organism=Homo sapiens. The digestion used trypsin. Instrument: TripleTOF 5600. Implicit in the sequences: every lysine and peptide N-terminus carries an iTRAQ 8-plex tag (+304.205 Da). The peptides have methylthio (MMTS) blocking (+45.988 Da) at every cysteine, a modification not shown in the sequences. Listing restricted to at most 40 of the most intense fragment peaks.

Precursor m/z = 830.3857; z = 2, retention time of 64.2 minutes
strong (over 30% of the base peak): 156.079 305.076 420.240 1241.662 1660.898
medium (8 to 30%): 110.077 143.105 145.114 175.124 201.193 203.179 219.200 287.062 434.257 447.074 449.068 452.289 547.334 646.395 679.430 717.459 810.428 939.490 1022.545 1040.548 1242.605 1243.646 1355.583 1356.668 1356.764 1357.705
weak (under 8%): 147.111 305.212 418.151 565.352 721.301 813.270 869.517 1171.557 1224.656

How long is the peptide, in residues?
The peptide is 11 residues long.

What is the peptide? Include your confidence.
- FLNMETMALCH	very strong, 99%

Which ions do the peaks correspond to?
156.079	y1
305.076	y2
1040.548	b6
1242.605	b8
287.062	y2-H2O
452.289	b1
939.490	b5
1022.545	b6-H2O
305.212	tag ion
1171.557	b7
418.151	y3

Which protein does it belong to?
Calcineurin B homologous protein 3 (TESC, Q96BS2), residues 204 to 214.

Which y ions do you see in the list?
y1, y2 and y3.